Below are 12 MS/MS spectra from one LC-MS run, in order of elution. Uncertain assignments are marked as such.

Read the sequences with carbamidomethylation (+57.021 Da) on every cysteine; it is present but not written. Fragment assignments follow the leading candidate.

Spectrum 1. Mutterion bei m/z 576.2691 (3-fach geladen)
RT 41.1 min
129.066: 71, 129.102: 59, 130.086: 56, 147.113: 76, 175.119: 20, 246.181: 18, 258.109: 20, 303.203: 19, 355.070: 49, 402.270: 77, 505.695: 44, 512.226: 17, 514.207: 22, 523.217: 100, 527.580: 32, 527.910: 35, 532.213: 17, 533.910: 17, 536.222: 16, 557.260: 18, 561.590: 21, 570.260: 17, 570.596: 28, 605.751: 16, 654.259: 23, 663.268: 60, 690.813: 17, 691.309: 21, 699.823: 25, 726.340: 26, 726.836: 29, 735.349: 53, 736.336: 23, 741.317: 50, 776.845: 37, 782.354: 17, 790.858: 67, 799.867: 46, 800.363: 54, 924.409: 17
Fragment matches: b2 129.066, y1-H2O 129.102, y1-NH3 130.086, y1 147.113, y2 246.181, b3 258.109, y3 303.203, y4 402.270, y17³⁺ 557.260, precursor-H2O³⁺ 570.260, precursor-NH3³⁺ 570.596, b13²⁺ 605.751, b14-H2O²⁺ 654.259, b14²⁺ 663.268, y14-NH3²⁺ 691.309, y14²⁺ 699.823, y15-H2O²⁺ 726.340, y15-NH3²⁺ 726.836, y15²⁺ 735.349, b16²⁺ 741.317, y16²⁺ 799.867, y16²⁺ isotope 800.363
Top hit: GAEAANTGKGSLDDVGVK with a calcium ion in place of two protons (+37.947 Da) (unlocalised)
Certainty: 0.40

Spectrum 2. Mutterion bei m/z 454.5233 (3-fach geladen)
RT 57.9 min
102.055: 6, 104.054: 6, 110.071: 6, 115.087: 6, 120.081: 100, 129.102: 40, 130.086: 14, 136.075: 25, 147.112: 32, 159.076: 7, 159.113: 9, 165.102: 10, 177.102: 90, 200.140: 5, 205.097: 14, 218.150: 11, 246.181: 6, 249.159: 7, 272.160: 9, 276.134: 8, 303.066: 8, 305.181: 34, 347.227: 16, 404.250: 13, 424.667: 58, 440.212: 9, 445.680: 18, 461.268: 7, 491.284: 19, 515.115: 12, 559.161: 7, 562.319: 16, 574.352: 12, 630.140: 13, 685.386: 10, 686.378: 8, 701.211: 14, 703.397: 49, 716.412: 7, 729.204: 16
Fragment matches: F immonium 120.081, y1-H2O 129.102, y1-NH3 130.086, y1 147.112, y2-H2O 200.140, y2 218.150, b2 276.134, y3 305.181, y4 404.250, y5 491.284, b4 515.115, y6 562.319, b5 630.140, a6 701.211, b6 729.204
Top hit: FQDADVAASVSAK plus an iron(III) ion in place of three protons (+52.911 Da), site not determined
Certainty: 0.90

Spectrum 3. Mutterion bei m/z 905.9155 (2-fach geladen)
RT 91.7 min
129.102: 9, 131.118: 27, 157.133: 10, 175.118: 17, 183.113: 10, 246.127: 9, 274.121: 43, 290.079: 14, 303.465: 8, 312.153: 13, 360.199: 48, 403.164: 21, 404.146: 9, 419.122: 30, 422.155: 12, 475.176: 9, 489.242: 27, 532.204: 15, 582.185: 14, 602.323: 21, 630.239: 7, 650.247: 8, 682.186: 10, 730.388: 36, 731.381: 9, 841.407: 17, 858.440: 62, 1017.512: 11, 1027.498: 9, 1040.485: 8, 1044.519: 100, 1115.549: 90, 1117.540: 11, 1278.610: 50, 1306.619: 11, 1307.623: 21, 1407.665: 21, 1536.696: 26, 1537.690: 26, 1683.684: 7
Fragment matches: y1 175.118, a2 246.127, b2 274.121, int. CE 290.079, y3 360.199, b3 403.164, int. EEY-H2O 404.146, int. CEE 419.122, int. EEY 422.155, y4 489.242, b4 532.204, int. CEEY 582.185, y5 602.323, y6 730.388, y7-NH3 841.407, y7 858.440, y8-NH3 1027.498, y8 1044.519, y9 1115.549, y10 1278.610, y11 1407.665, y12 1536.696, y12 isotope 1537.690
Top hit: LCEEYAWQQIEGQR with an M+1 precursor
Certainty: 0.99

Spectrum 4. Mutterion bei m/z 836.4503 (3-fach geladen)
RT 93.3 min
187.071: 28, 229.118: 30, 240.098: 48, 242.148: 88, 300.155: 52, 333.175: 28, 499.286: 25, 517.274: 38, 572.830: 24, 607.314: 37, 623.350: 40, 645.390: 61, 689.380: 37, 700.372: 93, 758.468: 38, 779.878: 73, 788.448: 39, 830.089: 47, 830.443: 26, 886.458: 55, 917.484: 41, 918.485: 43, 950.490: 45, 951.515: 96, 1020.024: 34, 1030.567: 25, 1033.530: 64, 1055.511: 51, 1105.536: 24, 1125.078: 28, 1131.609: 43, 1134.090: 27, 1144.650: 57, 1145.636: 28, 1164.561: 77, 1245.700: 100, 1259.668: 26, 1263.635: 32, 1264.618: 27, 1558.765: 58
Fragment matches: b2-H2O 240.098, y3 333.175, y7 689.380, y8 788.448, precursor-NH3³⁺ 830.089, y9 917.484, y9 isotope 918.485, y10 1030.567, y11 1131.609, y12 1259.668
Top hit: EQTNKKQEFLQTLEVGSVLEGK with an M+2 precursor
Certainty: 0.85

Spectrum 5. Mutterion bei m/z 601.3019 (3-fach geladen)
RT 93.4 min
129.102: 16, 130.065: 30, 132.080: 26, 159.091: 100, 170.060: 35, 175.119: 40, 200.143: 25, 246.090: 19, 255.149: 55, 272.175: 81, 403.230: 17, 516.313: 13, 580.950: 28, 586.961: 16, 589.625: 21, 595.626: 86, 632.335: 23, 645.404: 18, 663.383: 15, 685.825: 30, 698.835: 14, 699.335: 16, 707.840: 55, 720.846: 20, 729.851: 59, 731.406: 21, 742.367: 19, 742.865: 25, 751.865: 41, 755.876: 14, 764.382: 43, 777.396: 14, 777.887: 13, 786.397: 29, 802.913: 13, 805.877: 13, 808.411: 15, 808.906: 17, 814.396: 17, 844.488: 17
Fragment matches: W immonium 159.091, y1 175.119, a2 272.175, precursor-NH3³⁺ 595.626, y5 645.404, y13-H2O²⁺ 742.865, y13²⁺ 751.865, b14-NH3²⁺ 805.877, y14²⁺ 808.411, y14²⁺ isotope 808.906, b14²⁺ 814.396
Top hit: WLGGTLTNFETIQKR with a calcium ion in place of two protons (+37.947 Da); the site is not settled
Certainty: 0.40

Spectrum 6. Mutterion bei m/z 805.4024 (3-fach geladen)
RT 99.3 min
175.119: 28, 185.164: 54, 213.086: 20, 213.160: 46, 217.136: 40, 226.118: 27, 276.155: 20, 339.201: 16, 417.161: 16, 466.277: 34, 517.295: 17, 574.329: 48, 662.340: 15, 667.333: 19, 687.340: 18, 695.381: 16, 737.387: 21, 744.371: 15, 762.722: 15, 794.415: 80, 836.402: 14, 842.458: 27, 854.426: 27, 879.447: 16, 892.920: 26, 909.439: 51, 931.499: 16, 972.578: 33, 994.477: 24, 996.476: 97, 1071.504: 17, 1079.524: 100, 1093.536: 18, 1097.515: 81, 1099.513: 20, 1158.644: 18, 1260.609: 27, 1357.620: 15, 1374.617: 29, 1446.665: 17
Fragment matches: y1 175.119, a2 185.164, int. DP 213.086, b2 213.160, int. PQ 226.118, int. PQL 339.201, int. TAED 417.161, y5 574.329, y6 737.387, y7 794.415, b8-H2O 836.402, b8 854.426, y8 909.439, y9 996.476, y10-H2O 1079.524, y10 1097.515, y12-NH3 1357.620, y12 1374.617
Top hit: VLTAEDPQLANYTSDGYSQALR with an M+2 precursor
Certainty: 0.80
Alternatives: VLTAEDPQLAN(deam)YTSDGYSQALR with an M+1 precursor (confidence 0.05)

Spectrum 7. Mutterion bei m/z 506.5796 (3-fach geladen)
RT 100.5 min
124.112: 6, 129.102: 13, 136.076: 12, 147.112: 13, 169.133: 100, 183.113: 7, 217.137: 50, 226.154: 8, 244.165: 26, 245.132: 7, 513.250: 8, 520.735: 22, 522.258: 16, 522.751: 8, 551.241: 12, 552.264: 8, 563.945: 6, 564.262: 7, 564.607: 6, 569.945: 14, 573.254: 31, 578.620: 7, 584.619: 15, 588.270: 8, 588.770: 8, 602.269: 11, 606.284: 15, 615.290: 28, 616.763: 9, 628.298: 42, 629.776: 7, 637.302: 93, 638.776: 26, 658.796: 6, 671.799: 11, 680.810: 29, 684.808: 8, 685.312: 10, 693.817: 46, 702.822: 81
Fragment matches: y1-H2O 129.102, Y immonium 136.076, y1 147.112, a2 217.137, y2-H2O 226.154, y2 244.165, b2 245.132, y9-H2O²⁺ 513.250, y9²⁺ 522.258, y11-H2O²⁺ 628.298, y11²⁺ 637.302, y12-H2O²⁺ 693.817, y12²⁺ 702.822
Top hit: LMTETLALEYAPK plus a calcium ion in place of two protons (+37.947 Da), site not determined
Certainty: 0.40

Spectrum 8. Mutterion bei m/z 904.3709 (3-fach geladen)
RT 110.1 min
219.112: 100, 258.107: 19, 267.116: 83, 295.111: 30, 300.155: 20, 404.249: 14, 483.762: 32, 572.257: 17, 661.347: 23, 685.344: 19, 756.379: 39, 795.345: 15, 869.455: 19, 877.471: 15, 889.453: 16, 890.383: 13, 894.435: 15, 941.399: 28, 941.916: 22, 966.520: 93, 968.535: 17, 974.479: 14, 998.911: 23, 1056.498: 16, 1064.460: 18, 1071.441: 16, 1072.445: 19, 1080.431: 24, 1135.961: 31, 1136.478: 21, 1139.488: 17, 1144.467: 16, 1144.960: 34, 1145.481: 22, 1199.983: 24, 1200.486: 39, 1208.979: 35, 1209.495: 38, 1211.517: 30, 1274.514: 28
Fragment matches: int. EQ 258.107, a2 267.116, b2 295.111, y4 404.249, y6 661.347, y15²⁺ 941.399, y16²⁺ 998.911, y9 1064.460, y17-H2O²⁺ 1071.441, y17²⁺ 1080.431, y18-NH3²⁺ 1135.961, y18²⁺ 1144.467, y18²⁺ isotope 1144.960, y19-H2O²⁺ 1199.983, y19-NH3²⁺ 1200.486, y19²⁺ 1208.979, y10 1211.517, y20²⁺ 1274.514
Top hit: YMEQYDYEQLVFCQDEQSGLK, carrying a calcium ion in place of two protons (+37.947 Da) at an undetermined site
Certainty: 0.90

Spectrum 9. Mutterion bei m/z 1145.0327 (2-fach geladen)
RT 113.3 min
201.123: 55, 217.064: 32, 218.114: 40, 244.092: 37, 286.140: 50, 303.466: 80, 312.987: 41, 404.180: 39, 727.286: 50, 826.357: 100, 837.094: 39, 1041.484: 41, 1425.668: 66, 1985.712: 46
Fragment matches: a2 201.123, y3 218.114, int. QD 244.092, b3 286.140, b6 727.286, b7 826.357, b13 1425.668
Top hit: DLGYDYVSAEKALQDESSVAGA with an M+1 precursor
Certainty: 0.60

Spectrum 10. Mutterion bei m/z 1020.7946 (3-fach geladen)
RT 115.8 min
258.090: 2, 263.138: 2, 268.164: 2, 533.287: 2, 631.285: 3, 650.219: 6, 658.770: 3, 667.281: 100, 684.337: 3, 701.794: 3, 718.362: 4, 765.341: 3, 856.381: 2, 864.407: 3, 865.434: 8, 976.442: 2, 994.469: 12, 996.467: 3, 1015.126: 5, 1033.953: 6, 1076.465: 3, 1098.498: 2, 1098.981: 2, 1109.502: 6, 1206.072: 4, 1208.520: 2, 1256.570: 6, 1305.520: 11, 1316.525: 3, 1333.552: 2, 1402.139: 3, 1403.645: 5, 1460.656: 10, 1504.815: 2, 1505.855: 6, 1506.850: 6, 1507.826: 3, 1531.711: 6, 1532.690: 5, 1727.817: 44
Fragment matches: no ion series assigned
Top hit: unknown

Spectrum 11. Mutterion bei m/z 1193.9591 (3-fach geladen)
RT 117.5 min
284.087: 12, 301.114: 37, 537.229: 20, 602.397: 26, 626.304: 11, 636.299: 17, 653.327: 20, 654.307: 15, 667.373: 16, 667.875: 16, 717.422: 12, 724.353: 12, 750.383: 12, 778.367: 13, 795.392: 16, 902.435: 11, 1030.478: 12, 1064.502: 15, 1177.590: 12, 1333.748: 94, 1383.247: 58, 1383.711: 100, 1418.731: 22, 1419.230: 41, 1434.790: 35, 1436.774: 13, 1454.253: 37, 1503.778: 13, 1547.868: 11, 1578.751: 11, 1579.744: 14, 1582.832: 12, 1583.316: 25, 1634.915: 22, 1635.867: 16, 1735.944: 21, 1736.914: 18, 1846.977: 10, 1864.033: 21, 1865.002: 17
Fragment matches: b3-NH3 284.087, b3 301.114, y5 602.397, b7-H2O 653.327, b7-NH3 654.307, y12²⁺ 667.373, y12²⁺ isotope 667.875, y6 717.422, b8-H2O 724.353, b9-H2O 795.392, y12 1333.748, y24²⁺ 1383.247, y25²⁺ 1418.731, y25²⁺ isotope 1419.230, y13 1434.790, y26²⁺ 1454.253, y27²⁺ 1503.778, y14 1547.868, y29²⁺ 1582.832, y15 1634.915, y16 1735.944, y17-NH3 1846.977, y17 1864.033
Top hit: GNELGTVAAPLYWNEVQTSLTPASFTIDTVVKR with an M+2 precursor
Certainty: 0.90

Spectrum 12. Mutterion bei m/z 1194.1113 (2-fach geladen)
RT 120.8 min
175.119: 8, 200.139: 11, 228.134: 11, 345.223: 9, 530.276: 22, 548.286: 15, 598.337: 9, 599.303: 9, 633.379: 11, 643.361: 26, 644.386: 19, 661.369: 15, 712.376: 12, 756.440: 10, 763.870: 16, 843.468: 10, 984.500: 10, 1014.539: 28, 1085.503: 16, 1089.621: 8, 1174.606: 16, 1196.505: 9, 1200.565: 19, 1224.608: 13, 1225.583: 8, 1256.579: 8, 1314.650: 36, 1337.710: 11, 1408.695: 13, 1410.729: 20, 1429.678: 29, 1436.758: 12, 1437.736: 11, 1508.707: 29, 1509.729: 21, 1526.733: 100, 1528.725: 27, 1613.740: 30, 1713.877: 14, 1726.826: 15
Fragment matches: b4-H2O 530.276, b4 548.286, b5-H2O 643.361, b5 661.369, b6-H2O 756.440, y16²⁺ 763.870, b7-H2O 843.468, y10 1014.539, y14 1314.650, y15 1429.678, y16-H2O 1508.707, y16 1526.733, y17 1613.740, y18 1726.826
Top hit: LFWTLLSPN(deam)GGGEPTGDLAEAIK
Certainty: 0.90
Precursor error: +1.0 ppm

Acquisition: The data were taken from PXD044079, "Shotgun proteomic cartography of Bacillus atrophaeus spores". Species of origin: Bacillus atrophaeus ATCC 9372. Conditions of this sample: strain: ATCC 9372; material: spores; extract: SDS-PAGE single band, trypsin digest. Protease: trypsin. Spectra were acquired on Q Exactive HF.